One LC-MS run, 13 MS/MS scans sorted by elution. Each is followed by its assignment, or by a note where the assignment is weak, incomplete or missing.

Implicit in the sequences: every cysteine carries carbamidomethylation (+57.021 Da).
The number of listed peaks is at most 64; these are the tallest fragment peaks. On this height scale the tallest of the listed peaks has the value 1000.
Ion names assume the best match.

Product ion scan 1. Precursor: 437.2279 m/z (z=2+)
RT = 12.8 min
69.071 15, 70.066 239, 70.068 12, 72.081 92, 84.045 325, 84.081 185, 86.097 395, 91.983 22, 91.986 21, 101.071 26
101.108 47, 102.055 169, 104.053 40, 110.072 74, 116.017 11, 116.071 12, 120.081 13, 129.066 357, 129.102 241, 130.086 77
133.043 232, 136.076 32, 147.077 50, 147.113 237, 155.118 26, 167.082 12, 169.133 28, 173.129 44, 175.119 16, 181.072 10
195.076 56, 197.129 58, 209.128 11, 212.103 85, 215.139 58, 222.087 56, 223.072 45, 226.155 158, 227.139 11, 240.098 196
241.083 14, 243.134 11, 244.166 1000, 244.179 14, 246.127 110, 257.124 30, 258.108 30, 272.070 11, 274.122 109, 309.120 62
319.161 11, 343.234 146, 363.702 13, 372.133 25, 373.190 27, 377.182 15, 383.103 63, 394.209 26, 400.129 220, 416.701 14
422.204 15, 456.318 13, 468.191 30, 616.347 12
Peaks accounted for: 147.113 = y_1, 244.166 = y_2, 343.234 = y_3, 456.318 = y_4, 616.347 = y_5, 258.108 = b_2, 129.102 = y_1-H2O, 130.086 = y_1-NH3, 226.155 = y_2-H2O, 227.139 = y_2-NH3, 240.098 = b_2-H2O, 241.083 = b_2-NH3, 400.129 = b_3-H2O, 102.055 = a_1, 169.133 = VP-CO internal, 197.129 = VP internal, 246.127 = CI-CO internal, 274.122 = CI internal, 373.190 = CIV internal, 70.066 = imm(P), 72.081 = imm(V), 84.045 = imm(E-H2O), 84.081 = imm(K-NH3), 86.097 = imm(L/I), 101.071 = imm(Q), 101.108 = imm(K), 133.043 = imm(C(cam))
Leading candidate: EQCIVPK
Estimated confidence: 0.90
Modifications: only the fixed ones
Formula: C37H64N10O12S
Precursor mass error: -1.5 ppm
Order not shown by the fragments: E1-Q2

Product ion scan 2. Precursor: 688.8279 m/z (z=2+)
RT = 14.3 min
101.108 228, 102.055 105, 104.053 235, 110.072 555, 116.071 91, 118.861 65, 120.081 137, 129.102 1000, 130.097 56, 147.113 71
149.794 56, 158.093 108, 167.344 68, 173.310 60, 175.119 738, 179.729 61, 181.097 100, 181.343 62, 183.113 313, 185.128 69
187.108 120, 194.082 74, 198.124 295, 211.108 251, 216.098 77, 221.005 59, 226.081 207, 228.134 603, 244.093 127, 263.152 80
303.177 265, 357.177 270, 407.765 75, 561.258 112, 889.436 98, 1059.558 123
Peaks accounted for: 175.119 = y_1, 303.177 = y_2, 561.258 = y_4, 889.436 = y_8, 228.134 = b_2, 357.177 = b_3, 158.093 = y_1-NH3, 211.108 = b_2-NH3, 102.055 = imm(E), 104.053 = imm(M)
Leading candidate: LNEMGATVEEQR
Estimated confidence: 0.85
Modifications: none
Formula: C55H93N17O22S
Precursor mass error: +0.8 ppm
Order not shown by the fragments: L1-N2, G5-V8

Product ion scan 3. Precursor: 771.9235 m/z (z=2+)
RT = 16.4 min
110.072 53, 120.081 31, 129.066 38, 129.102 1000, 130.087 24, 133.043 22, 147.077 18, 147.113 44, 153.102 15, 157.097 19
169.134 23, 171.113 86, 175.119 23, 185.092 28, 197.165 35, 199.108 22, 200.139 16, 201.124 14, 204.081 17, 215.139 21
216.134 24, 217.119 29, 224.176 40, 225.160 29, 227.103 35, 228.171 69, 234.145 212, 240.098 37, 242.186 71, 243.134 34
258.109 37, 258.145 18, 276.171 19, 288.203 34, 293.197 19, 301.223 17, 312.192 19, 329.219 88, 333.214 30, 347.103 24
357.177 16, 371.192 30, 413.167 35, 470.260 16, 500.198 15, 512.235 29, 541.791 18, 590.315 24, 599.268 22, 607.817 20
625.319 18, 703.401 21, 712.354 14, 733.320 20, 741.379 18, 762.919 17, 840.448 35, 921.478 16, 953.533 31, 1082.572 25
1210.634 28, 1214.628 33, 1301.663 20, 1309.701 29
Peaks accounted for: 147.113 = y_1, 234.145 = y_2, 333.214 = y_3, 242.186 = b_2, 129.102 = y_1-H2O, 130.087 = y_1-NH3, 216.134 = y_2-H2O, 217.119 = y_2-NH3, 224.176 = b_2-H2O, 225.160 = b_2-NH3, 120.081 = imm(F)
Leading candidate: KILDYMEGFLVSK
Estimated confidence: 0.65

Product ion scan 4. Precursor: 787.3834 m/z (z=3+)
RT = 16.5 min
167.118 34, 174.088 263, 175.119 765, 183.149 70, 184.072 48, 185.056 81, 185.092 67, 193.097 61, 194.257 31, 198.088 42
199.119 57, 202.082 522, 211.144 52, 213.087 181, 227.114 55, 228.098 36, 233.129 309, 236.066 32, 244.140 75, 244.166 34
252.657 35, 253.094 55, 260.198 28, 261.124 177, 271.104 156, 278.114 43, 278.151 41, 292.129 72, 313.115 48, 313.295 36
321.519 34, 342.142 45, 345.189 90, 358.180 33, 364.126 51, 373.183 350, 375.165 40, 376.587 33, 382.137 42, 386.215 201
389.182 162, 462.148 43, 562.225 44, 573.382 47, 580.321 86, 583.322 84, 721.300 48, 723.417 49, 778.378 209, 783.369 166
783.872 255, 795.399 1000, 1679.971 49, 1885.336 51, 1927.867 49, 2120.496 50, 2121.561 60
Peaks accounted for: 175.119 = y_1, 386.215 = y_3, 783.369 = y_13++, 244.140 = b_2, 373.183 = b_3, 583.322 = b_5, 795.399 = b_7, 227.114 = b_2-NH3, 778.378 = b_7-NH3, 345.189 = a_3, 183.149 = PI-CO internal, 185.092 = PS internal, 211.144 = PI internal, 213.087 = PD internal, 233.129 = PY-CO internal, 261.124 = PY internal, 292.129 = YQ internal, 389.182 = PYQ internal, 783.872 = y_13++ iso1
Leading candidate: RSEPIPDPYQCPSGFSRPNR
Estimated confidence: 0.85
Modifications: only the fixed ones
Formula: C101H154N32O32S
Precursor mass error: +6.6 ppm
Order not shown by the fragments: R1-S2, P4-I5, P6-D7, P8-R17, P18-N19

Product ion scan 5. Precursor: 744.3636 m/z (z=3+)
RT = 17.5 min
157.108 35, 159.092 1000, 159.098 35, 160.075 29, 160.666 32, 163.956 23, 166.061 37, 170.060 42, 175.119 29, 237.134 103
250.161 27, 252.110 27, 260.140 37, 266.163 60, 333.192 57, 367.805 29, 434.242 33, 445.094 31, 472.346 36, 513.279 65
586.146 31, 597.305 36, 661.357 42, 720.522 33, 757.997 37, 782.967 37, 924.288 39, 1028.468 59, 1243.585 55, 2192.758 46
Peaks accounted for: 333.192 = y_2, 434.242 = y_3, 513.279 = b_4, 1028.468 = b_9, 237.134 = VH internal, 266.163 = HK internal, 159.092 = imm(W)
Leading candidate: RLQDGEEAEVHKEFETWK
Estimated confidence: 0.60

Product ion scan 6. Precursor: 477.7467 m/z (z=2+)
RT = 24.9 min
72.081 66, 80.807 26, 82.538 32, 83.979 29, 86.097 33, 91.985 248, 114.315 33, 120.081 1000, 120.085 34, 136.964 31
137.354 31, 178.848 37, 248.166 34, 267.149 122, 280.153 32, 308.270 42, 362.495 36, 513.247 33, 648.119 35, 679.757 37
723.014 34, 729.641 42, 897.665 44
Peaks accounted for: 513.247 = b_4, 267.149 = y_2-NH3
Leading candidate: NQRNSAHK
Estimated confidence: 0.40

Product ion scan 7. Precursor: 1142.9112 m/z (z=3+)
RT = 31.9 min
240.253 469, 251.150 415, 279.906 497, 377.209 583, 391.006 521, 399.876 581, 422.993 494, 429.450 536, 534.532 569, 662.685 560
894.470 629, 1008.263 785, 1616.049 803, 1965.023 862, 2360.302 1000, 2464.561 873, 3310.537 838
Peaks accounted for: none made
Leading candidate: no peptide assigned

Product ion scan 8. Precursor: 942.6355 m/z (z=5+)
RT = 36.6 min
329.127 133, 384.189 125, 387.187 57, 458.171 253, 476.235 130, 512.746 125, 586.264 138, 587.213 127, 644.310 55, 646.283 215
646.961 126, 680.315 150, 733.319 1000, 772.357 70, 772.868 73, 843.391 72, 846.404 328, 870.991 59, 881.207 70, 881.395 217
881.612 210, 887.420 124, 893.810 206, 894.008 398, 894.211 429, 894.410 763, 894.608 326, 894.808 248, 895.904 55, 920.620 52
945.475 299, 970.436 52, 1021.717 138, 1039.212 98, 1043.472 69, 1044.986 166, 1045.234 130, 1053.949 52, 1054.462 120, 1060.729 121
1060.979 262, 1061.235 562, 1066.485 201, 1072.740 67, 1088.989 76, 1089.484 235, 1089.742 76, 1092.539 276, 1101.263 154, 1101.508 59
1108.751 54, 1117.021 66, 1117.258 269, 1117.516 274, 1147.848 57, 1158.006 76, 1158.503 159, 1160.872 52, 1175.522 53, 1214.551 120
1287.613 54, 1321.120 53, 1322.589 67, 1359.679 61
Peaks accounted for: 476.235 = y_4, 733.319 = y_6, 846.404 = y_7, 945.475 = y_8, 1092.539 = y_9, 772.357 = y_13++, 1053.949 = y_17++, 1089.484 = y_18++, 1158.006 = y_19++, 1214.551 = y_20++, 881.395 = y_22+++, 644.310 = b_6, 1160.872 = b_30+++, 387.187 = y_3-H2O, 329.127 = PCA internal, 384.189 = PQAS internal, 458.171 = PCAE internal, 587.213 = PCAEE internal, 646.283 = PQASFD internal, 1158.503 = y_19++ iso1
Leading candidate: IM(ox)PQASFDQLHMVSETVHDVLHACCKDEQGHFVLPCAEEK
Estimated confidence: 0.75
Also possible: IMPQASFDQLHM(ox)VSETVHDVLHACCKDEQGHFVLPCAEEK (0.15)
Localization is not certain.

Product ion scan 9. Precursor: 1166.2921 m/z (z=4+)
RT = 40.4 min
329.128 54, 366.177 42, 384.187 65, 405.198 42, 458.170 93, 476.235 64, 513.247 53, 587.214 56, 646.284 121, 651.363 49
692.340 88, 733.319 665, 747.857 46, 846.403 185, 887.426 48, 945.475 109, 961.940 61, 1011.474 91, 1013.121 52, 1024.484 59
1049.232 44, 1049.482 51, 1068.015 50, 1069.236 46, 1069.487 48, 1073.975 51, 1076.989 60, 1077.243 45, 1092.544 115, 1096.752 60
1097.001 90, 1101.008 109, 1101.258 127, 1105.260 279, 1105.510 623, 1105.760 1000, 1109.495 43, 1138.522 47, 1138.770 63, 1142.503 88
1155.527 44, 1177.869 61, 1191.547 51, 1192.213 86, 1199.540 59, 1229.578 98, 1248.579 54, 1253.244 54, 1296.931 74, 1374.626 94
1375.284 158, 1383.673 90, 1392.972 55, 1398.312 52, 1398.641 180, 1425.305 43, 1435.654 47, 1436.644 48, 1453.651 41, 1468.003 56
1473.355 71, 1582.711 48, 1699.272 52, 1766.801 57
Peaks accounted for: 405.198 = y_3, 476.235 = y_4, 733.319 = y_6, 846.403 = y_7, 945.475 = y_8, 1092.544 = y_9, 1383.673 = y_12, 692.340 = y_12++, 1073.975 = y_18++, 1142.503 = y_19++, 1248.579 = y_21++, 1374.626 = y_23++, 1582.711 = y_27++, 1177.869 = y_30+++, 1398.312 = y_36+++, 1473.355 = y_38+++, 1105.260 = y_38++++, 747.857 = y_13-H2O++, 329.128 = PCA internal, 384.187 = PQAS internal, 458.170 = PCAE internal, 587.214 = PCAEE internal, 646.284 = PQASFD internal, 651.363 = PGHFVL internal, 1105.510 = y_38++++ iso1, 1105.760 = y_38++++ iso2, 1398.641 = y_36+++ iso1
Leading candidate: IMPQASFDQLHMVSETVHDVLHACCKDEPGHFVLPCAEEK
Estimated confidence: 0.90
Modifications: only the fixed ones
Formula: C201H309N55O63S5
Precursor mass error: +2.6 ppm
Order not shown by the fragments: I1-M2, P3-Q4, A5-L10, H11-V13, S14-V17, H18-D19, V20-L21, A23-E28, P29-H31, P35-C36, E38-K40

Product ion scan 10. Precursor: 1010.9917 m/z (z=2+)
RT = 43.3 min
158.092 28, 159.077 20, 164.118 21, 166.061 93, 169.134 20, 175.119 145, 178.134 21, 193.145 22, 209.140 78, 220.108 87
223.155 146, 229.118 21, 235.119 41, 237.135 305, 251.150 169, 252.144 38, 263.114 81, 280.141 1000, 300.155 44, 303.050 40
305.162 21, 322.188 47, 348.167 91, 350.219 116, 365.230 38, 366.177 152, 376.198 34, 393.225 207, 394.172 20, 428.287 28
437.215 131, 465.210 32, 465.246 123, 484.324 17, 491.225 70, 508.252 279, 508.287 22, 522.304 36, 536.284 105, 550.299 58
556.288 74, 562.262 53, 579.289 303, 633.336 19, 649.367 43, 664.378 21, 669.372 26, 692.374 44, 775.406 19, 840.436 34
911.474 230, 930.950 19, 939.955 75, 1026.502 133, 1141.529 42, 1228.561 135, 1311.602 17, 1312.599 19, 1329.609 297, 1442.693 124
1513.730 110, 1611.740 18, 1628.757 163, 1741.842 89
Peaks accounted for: 175.119 = y_1, 1628.757 = y_13, 322.188 = b_3, 393.225 = b_4, 556.288 = b_5, 158.092 = y_1-NH3, 1611.740 = y_13-NH3, 365.230 = a_4
Leading candidate: LAHAYAPDMERFEAMLR
Estimated confidence: 0.75

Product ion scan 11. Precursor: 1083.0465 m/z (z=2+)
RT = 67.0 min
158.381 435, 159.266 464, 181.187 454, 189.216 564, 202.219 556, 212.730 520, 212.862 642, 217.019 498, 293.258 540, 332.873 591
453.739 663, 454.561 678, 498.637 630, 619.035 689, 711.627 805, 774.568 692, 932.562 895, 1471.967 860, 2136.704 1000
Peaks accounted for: 932.562 = y_9
Leading candidate: (ac)-SSAGGESASSELQAGVKTSTLR
Estimated confidence: 0.35

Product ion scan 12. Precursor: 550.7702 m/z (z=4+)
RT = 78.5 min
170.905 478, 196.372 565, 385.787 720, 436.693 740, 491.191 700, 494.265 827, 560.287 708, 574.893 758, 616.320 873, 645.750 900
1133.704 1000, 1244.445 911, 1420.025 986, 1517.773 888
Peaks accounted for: none made
Leading candidate: unidentified

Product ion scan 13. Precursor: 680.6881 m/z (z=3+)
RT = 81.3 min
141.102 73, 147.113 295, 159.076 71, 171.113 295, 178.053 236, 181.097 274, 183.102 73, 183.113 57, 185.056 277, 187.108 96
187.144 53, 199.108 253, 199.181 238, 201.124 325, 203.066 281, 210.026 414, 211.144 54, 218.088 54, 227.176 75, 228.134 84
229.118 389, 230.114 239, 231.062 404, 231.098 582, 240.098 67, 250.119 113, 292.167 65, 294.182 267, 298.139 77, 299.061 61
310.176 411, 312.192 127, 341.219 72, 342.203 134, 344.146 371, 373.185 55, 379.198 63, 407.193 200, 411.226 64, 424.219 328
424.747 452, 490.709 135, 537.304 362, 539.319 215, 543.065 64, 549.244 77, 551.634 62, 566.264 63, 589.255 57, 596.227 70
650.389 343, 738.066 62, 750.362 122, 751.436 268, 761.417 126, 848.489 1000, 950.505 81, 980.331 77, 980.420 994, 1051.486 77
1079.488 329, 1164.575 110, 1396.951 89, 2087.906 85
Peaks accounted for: 147.113 = y_1, 294.182 = y_2, 171.113 = b_2, 228.134 = b_3, 341.219 = b_4, 537.304 = b_6-NH3, 650.389 = b_7-NH3
Leading candidate: LGGLNVLDAEFSKTWDFK
Estimated confidence: 0.60

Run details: Enzyme used for proteolysis: trypsin. MS/MS on Q Exactive, fragmentation by HCD.